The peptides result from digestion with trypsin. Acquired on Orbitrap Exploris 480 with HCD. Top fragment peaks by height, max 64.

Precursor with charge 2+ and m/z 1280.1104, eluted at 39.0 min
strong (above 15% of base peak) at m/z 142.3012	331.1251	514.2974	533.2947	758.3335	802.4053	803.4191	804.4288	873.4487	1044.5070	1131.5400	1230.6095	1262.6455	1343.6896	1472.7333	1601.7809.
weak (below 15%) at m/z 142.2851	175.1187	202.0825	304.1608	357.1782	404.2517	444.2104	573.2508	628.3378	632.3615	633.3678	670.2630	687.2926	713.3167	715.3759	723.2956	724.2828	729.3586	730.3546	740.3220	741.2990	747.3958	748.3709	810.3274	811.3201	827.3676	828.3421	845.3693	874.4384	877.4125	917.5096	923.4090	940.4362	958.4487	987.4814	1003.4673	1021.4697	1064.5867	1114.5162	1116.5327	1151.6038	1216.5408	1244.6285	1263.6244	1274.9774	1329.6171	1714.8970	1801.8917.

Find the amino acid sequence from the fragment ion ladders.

The precursor at m/z 1280.1104 with charge 2+ has a neutral mass of 2558.206 Da.

In the y series, reading runs from the C-terminus and begins at water plus a proton (19.018):
y1 175.1187: +156.1009 = R
y2 304.1608: +129.0421 = E
y4 514.2974: +210.1366 = maybe L/I + P; order not shown
y5 628.3378: +114.0404 = N
y6 715.3759: +87.0381 = S
y7 802.4053: +87.0294 = S
y8 873.4487: +71.0434 = A
y9 987.4814: +114.0327 = N
y10 1044.5070: +57.0256 = G
y11 1131.5400: +87.0330 = S
y12 1230.6095: +99.0695 = V
y13 1343.6896: +113.0801 = L/I
y14 1472.7333: +129.0437 = E
y15 1601.7809: +129.0476 = E
y17 1801.8917: +200.1108 = maybe L/I + S, or T + V; order not shown
Difference between MH+ and the last y ion: 757.32 = a gap that this step does not resolve

b ions in order from the N-terminus, measured from a proton (1.007):
b2 202.0825: +201.0752 = maybe N + S; order not shown
b3 331.1251: +129.0426 = E
b4 444.2104: +113.0853 = L/I
b5 573.2508: +129.0404 = E
b6 687.2926: +114.0418 = N
b7 758.3335: +71.0409 = A
b8 845.3693: +87.0358 = S
b9 958.4487: +113.0794 = L/I
b11 1216.5408: +258.0921 = a mass that would fit E + E
b12 1329.6171: +113.0763 = L/I

Putting the steps together: [gap 201.0752]ELENASLEELVSGNASSN[gap 210.1366]ER. This is not a full sequence. L stands for leucine or isoleucine, which have the same mass.

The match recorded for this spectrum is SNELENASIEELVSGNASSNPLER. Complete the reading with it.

- SN: calculated 201.075, observed 201.0752
- PL: calculated 210.137, observed 210.1366
The whole peptide comes to 2558.210 Da, against 2558.206 measured.

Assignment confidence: near certain, 99%
Assigned peaks: {"y1+": 175.12, "y2+": 304.16, "y4+": 514.30, "y5+": 628.34, "y6+": 715.38, "y7+": 802.41, "y8+": 873.45, "y9+": 987.48, "y10+": 1044.51, "y11+": 1131.54, "y12+": 1230.61, "y13+": 1343.69, "y14+": 1472.73, "y15+": 1601.78, "y17+": 1801.89, "b2+": 202.08, "b3+": 331.13, "b4+": 444.21, "b5+": 573.25, "b6+": 687.29, "b7+": 758.33, "b8+": 845.37, "b9+": 958.45, "b11+": 1216.54, "b12+": 1329.62, "y11-NH3+": 1114.52, "b6-NH3+": 670.26, "b7-H2O+": 740.32, "b7-NH3+": 741.30, "b8-NH3+": 828.34, "b9-H2O+": 940.44, "internal-NEL": 357.18}